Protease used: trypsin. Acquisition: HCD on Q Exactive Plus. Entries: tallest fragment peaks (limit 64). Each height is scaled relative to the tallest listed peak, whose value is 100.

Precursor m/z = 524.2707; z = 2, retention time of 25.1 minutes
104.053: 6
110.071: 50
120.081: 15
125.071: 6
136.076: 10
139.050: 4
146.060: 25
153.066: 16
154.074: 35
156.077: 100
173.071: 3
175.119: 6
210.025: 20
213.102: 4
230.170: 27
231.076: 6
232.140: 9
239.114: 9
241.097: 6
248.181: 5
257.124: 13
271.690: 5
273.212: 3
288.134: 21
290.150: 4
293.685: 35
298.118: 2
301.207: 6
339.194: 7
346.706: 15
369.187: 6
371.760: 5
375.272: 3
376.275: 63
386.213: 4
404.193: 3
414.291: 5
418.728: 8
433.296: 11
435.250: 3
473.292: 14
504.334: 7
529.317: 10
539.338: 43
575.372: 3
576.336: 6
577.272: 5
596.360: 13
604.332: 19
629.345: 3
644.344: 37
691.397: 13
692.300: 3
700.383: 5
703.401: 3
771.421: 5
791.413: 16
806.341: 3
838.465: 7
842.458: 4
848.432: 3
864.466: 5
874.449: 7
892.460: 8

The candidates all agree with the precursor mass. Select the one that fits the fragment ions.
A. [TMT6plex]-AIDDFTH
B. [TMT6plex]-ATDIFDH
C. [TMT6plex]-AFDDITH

Option A: [TMT6plex]-AIDDFTH. Tally of matched b and y ions: 9 for A, 3 for B and 5 for C.

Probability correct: 99%
Peaks accounted for: Imm-H (110.071), Imm-F (120.081), y1 (156.077), cleaved tag (230.170), y2-H2O (239.114), y2 (257.124), a1 (273.212), b1 (301.207), y3 (404.193), b2 (414.291), b3 (529.317), b4 (644.344), b5 (791.413), a6 (864.466), b6-H2O (874.449), b6 (892.460)